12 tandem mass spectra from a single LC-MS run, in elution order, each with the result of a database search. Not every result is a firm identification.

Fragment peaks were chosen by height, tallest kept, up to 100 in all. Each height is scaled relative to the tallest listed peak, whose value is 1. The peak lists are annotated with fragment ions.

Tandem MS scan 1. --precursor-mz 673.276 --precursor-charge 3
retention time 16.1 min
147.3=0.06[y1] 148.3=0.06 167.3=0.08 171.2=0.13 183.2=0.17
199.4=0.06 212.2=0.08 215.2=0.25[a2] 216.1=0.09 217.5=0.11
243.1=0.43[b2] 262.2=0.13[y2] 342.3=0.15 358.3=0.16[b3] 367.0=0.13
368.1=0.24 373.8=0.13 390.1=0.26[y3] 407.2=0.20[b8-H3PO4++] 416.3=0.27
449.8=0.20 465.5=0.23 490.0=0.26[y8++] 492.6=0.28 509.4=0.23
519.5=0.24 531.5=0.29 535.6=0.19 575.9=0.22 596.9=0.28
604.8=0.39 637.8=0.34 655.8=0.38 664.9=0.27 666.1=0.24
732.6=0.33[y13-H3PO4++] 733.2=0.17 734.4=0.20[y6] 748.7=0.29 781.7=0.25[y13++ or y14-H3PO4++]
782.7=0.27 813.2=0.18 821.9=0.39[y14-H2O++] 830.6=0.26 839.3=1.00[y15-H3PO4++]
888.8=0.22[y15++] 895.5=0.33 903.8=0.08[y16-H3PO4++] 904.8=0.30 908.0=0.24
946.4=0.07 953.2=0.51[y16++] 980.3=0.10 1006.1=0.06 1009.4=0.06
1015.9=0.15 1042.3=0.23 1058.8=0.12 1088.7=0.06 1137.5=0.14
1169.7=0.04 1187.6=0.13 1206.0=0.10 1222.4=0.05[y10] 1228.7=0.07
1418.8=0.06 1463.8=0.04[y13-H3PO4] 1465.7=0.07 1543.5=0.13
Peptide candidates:
#1 IEDVGS(ph)DDEEDTKDKDK | 0.85
#2 another sequence or form | 0.15
Matched intensity: 35%
Precursor neutral mass: 2016.806 Da
Order taken from the database: V4-D7, D8-E9, E10-D11, T12-D14

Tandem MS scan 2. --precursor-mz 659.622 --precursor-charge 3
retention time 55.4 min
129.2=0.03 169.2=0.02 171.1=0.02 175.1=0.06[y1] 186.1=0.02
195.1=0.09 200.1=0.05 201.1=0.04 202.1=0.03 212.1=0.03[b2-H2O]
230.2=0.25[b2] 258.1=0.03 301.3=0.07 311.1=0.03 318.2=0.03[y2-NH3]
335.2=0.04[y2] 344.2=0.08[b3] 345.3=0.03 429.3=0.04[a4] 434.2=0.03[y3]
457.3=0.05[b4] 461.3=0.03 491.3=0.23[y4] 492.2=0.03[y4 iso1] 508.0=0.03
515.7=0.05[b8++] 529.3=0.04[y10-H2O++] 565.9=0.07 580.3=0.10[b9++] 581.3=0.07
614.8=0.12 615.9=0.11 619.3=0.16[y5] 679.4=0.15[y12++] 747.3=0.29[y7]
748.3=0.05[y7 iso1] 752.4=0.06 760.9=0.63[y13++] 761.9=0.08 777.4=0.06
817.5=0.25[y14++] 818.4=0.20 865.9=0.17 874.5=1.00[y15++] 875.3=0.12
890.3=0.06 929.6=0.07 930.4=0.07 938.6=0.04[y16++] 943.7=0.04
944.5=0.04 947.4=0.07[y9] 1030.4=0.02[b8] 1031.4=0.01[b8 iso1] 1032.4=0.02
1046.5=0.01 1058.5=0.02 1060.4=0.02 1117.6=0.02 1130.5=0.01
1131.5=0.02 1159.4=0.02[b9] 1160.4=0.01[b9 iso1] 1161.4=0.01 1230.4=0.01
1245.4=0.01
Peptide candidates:
#1 TQNIYEMQEAGAQGVC(cam)R with a sodium ion in place of a proton (+21.982 Da) (unlocalised) | 0.90
Precursor neutral mass: 1975.844 Da

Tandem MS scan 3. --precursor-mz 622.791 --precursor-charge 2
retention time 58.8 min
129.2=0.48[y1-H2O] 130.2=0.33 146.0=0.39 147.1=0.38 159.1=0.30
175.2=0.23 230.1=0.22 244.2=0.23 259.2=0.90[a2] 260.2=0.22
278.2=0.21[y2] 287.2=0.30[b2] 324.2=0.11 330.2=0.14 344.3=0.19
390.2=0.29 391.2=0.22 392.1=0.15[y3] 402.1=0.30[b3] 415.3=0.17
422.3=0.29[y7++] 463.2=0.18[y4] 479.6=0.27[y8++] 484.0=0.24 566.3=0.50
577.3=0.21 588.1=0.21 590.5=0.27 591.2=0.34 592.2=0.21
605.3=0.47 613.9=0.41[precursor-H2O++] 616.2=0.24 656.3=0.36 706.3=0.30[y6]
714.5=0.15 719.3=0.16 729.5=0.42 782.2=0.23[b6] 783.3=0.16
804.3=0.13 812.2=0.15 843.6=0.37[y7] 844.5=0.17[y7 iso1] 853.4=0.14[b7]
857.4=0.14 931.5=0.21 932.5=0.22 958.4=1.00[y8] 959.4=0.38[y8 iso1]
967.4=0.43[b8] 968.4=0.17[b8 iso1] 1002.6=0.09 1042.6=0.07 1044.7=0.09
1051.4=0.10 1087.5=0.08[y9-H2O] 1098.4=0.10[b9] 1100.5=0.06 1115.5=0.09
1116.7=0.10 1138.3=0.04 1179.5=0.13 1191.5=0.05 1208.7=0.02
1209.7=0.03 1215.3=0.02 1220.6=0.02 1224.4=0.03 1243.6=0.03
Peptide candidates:
#1 (+26)-IFDHNEANMK | 0.45
#2 another sequence or form | 0.55
Precursor neutral mass: 1243.567 Da

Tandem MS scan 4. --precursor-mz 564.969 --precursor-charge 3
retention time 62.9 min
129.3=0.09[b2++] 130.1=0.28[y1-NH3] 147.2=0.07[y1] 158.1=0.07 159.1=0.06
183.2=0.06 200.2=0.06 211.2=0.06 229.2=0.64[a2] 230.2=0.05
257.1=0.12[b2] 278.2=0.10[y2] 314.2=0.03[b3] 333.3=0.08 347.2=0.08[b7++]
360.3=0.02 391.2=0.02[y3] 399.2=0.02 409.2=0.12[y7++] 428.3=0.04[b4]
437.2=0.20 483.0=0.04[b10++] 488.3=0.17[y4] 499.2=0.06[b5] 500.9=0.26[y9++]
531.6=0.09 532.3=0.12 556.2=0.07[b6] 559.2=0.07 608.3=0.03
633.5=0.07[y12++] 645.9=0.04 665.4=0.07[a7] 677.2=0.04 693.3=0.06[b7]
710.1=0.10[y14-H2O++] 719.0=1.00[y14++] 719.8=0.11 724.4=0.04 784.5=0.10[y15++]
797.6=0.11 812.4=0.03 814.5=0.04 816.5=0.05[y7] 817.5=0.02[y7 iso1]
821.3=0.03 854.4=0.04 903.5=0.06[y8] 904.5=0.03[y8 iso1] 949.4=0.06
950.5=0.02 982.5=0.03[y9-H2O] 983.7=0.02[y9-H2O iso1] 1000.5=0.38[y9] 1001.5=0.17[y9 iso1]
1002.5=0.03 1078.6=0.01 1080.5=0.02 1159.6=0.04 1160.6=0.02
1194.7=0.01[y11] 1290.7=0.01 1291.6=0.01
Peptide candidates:
#1 (+26)-VMGNAGHPSSLKPIMK | 0.90
Matched intensity: 72%
Precursor neutral mass: 1691.885 Da
Order taken from the database: L11-K12

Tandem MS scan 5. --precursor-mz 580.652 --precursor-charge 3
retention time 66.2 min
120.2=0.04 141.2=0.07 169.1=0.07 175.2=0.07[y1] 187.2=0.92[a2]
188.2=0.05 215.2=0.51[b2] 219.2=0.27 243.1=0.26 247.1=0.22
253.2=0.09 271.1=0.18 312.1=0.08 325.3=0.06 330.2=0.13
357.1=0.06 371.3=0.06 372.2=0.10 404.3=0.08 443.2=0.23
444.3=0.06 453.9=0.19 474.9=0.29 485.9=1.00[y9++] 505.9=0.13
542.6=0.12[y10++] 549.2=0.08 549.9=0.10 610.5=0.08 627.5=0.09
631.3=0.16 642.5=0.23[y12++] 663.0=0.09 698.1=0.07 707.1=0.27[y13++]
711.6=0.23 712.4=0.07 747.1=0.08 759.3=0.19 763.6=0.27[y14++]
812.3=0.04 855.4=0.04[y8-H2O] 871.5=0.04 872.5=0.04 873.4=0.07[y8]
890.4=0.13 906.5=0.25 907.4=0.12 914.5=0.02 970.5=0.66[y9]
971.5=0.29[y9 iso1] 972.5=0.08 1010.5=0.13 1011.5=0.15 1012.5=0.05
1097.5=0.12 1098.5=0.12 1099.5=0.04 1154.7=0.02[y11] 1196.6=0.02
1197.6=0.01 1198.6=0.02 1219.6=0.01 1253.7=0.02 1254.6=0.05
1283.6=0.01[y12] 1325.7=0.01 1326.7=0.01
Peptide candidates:
#1 TIIEEAIPM(ox)ATGPKPR | 0.55
#2 TIIEEAIPMATGPKP(ox)R | 0.15
#3 another sequence or form | 0.30
Positional isomers that this scan does not fully resolve.
Precursor neutral mass: 1738.934 Da

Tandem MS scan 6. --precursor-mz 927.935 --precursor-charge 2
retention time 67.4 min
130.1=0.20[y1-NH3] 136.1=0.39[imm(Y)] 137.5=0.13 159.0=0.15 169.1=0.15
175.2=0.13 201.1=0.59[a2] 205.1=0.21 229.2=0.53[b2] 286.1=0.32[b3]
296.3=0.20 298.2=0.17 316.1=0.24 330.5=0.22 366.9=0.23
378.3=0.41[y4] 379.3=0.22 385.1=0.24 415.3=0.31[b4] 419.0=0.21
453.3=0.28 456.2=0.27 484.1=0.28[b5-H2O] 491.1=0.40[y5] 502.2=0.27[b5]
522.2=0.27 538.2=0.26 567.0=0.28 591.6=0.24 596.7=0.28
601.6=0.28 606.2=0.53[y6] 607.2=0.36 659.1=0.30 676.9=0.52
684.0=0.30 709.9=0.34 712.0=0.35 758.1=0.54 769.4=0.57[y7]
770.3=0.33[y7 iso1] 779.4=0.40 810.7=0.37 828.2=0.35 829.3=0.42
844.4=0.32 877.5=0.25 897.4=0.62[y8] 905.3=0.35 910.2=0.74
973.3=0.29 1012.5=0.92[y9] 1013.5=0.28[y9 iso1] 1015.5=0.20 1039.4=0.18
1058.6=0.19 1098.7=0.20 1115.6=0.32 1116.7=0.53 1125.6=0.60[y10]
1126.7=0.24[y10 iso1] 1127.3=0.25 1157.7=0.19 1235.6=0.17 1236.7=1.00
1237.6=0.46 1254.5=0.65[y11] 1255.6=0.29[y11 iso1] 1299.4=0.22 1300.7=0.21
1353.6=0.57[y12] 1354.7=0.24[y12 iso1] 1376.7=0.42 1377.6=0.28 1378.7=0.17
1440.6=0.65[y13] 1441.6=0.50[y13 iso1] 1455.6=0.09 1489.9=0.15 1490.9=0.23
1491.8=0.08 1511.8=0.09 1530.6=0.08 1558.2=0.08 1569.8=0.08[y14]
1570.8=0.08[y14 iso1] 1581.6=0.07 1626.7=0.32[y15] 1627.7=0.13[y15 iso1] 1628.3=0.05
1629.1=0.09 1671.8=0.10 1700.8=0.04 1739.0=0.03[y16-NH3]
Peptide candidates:
#1 VEGESVT(fo)LDQYDISGSK | 0.90
Matched intensity: 40%
Precursor neutral mass: 1853.855 Da
Order taken from the database: V1-E2, S14-K17

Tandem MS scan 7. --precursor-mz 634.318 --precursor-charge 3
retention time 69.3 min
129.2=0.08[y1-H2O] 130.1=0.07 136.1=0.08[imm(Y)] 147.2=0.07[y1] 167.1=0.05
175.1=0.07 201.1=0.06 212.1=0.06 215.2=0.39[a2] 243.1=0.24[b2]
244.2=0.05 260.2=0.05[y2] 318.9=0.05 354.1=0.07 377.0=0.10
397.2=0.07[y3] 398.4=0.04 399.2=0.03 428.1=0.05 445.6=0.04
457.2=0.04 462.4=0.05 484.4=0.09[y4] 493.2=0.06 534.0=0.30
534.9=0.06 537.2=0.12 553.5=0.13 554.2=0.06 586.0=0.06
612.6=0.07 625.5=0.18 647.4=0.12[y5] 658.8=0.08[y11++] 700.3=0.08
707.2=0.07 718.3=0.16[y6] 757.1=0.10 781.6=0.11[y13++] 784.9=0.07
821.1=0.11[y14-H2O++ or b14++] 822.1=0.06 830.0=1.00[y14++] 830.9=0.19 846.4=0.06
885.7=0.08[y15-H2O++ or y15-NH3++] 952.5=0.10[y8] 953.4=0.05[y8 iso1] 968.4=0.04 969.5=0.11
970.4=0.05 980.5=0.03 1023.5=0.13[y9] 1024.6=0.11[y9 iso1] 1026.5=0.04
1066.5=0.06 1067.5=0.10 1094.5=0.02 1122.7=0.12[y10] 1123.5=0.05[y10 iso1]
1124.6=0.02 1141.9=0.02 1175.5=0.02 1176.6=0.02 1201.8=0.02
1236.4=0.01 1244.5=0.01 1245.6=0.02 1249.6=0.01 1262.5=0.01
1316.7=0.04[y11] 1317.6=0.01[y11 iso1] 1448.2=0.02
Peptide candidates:
#1 IEPNMH(cam)VASFAYSHIK | 0.85
#2 another sequence or form | 0.15
Matched intensity: 52%
Precursor neutral mass: 1899.932 Da
Order taken from the database: I1-E2, N4-M5, S9-F10

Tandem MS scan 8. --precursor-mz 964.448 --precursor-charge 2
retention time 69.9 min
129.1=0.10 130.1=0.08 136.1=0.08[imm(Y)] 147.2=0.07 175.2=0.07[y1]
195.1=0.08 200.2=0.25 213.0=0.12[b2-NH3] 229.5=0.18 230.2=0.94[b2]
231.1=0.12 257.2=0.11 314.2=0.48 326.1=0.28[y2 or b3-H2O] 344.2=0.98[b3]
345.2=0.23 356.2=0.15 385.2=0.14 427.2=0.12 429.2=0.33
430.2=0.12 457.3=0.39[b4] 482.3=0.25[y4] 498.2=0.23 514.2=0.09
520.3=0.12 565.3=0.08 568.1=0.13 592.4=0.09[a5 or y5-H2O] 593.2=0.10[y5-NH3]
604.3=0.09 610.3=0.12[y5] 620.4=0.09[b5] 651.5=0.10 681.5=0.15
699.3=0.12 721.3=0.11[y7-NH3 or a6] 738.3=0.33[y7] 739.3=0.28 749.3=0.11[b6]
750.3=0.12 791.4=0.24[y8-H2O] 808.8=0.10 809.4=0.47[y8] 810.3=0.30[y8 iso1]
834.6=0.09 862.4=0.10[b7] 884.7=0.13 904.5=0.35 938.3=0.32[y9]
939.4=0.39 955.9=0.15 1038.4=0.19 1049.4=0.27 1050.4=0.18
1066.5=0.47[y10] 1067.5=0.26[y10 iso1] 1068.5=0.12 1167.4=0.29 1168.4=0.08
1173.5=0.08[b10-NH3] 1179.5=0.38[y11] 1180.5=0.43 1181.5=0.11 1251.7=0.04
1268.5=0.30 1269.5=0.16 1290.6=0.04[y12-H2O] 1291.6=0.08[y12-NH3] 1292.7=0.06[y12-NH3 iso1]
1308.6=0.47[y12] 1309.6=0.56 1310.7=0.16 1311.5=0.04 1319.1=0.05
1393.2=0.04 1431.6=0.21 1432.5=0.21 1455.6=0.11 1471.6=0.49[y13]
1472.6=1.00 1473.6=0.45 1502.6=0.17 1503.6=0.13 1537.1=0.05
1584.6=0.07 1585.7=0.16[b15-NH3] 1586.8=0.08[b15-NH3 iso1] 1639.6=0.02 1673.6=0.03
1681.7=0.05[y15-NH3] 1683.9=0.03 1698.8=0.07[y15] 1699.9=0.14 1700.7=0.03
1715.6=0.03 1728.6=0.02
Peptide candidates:
#1 TQNIYELQEAGAQGVC(triox)R | 0.80
#2 another sequence or form | 0.20
Precursor neutral mass: 1926.881 Da

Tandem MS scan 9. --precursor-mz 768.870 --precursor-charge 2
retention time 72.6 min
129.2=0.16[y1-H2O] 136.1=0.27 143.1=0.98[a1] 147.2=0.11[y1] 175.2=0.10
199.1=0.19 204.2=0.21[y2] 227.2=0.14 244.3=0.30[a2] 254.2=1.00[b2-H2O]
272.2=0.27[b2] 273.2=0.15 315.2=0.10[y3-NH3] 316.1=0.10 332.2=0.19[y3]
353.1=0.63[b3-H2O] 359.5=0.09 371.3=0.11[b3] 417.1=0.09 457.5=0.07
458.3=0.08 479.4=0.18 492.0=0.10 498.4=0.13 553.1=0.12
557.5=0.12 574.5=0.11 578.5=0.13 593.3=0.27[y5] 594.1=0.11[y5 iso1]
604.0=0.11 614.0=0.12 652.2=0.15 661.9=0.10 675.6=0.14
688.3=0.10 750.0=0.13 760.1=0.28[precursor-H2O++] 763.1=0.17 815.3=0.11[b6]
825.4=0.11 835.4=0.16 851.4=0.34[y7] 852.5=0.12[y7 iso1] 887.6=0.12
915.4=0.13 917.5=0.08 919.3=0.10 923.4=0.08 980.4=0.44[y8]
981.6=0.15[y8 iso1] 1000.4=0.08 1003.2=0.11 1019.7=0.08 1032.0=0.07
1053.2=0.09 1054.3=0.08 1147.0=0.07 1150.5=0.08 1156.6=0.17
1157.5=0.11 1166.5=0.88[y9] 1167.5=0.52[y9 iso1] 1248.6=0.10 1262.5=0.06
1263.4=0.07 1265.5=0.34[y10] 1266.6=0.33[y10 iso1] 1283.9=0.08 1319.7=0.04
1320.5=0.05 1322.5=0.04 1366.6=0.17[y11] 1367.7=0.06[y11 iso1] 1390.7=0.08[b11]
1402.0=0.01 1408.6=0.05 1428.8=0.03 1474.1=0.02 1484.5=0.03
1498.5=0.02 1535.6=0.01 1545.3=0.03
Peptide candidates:
#1 (cam)-ITVWEEENFQGK | 0.85
#2 another sequence or form | 0.15
Matched intensity: 60%
Precursor neutral mass: 1535.725 Da
Order taken from the database: N8-F9

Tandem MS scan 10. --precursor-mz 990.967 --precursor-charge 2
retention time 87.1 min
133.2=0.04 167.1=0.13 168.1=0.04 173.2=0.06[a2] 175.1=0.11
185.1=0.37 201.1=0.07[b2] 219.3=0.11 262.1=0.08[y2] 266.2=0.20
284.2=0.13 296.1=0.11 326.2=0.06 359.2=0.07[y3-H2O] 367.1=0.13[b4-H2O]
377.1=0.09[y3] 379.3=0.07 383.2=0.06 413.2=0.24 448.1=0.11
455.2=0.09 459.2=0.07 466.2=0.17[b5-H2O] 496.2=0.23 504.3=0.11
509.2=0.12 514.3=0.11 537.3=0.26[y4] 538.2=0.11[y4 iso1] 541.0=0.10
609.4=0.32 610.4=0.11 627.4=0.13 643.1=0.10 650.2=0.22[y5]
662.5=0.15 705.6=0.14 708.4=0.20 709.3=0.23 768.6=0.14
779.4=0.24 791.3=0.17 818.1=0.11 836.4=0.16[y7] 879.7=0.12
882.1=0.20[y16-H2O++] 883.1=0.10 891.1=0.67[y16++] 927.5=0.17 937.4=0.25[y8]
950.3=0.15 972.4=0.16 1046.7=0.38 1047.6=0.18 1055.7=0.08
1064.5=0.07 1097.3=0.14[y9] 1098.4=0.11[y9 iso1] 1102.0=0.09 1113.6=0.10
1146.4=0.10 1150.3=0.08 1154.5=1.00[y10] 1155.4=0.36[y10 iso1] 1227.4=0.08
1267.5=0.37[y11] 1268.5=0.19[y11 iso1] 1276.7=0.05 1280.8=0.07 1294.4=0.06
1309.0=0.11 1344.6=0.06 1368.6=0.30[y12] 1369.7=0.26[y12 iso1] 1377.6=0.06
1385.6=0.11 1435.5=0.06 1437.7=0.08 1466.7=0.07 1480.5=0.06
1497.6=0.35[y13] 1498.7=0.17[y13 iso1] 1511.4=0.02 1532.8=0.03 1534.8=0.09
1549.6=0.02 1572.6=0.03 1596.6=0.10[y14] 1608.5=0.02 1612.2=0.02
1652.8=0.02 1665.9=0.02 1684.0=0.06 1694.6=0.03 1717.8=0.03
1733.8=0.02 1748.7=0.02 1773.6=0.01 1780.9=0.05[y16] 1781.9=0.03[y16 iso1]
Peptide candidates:
#1 SLPSVETLGC(cam)TSVIC(cam)S(fo)DK | 0.90
Matched intensity: 44%
Precursor neutral mass: 1979.919 Da
Order taken from the database: S1-L2, P3-S4, S12-V13, D17-K18

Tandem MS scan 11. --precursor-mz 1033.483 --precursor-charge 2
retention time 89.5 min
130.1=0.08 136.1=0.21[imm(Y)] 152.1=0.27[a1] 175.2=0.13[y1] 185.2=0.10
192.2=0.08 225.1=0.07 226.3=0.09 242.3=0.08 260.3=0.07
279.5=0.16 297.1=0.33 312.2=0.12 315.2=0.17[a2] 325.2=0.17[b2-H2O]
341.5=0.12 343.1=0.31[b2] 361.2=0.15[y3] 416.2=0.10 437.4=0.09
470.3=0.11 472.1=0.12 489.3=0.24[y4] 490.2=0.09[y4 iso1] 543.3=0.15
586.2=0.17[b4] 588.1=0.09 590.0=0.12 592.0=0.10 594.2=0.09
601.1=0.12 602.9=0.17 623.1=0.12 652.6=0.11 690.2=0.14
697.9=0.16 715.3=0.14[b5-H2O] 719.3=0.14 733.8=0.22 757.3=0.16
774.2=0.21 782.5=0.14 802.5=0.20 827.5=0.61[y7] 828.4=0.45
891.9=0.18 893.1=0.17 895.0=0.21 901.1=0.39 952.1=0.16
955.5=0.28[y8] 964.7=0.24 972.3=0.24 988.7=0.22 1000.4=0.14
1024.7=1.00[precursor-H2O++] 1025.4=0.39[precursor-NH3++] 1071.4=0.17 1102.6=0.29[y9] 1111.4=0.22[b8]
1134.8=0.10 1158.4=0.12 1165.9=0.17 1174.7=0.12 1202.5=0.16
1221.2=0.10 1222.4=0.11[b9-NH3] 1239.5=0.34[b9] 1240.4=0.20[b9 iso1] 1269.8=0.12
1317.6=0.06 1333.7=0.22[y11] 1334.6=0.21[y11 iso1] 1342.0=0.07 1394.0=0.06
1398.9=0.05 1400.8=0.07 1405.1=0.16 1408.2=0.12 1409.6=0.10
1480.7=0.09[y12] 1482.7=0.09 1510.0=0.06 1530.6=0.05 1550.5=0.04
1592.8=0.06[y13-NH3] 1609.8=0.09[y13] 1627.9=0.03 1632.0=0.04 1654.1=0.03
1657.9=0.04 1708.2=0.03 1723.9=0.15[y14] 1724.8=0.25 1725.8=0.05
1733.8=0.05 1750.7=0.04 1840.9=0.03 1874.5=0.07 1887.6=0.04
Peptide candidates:
#1 (ac)-HYNEFC(cam)AFQPQIQSVR | 0.70
#2 another sequence or form | 0.30
Precursor neutral mass: 2064.951 Da

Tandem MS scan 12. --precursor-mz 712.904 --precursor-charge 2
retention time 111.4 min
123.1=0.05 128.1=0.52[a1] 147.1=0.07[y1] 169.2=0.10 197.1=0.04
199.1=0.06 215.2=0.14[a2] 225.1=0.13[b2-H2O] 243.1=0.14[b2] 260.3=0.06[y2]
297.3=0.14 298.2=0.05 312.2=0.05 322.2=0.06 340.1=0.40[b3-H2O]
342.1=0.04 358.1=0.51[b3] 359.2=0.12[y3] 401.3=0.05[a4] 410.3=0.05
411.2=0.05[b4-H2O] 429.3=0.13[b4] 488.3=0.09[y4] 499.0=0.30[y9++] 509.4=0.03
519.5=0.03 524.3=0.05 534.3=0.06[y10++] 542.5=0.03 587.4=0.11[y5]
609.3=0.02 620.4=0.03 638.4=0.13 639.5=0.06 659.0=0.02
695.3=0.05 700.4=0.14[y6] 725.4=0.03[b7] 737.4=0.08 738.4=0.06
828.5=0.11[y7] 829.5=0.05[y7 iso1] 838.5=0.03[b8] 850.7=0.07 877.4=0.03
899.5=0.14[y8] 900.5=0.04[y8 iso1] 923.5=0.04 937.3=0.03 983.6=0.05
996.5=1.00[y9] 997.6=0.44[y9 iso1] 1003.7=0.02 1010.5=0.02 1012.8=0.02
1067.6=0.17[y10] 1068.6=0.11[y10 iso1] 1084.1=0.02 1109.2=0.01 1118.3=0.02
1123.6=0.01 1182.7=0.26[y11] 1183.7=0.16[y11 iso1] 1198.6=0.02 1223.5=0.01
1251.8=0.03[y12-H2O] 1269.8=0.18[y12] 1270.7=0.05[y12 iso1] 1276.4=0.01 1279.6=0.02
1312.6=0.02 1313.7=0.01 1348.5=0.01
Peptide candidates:
#1 (ac)-ISDAPAQIVEVLK | 0.80
#2 another sequence or form | 0.20
Precursor neutral mass: 1423.793 Da

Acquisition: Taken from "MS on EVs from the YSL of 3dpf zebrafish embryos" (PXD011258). Organism of origin: Danio rerio. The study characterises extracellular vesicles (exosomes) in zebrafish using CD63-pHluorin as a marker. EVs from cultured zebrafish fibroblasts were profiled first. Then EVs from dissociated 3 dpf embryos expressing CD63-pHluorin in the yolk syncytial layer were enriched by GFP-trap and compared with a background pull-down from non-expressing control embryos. Recorded for this sample: material: extracellular vesicles. Proteolysis: trypsin. These are HCD spectra acquired on LTQ Orbitrap. MS2 resolution: low (0.5 m/z tolerance).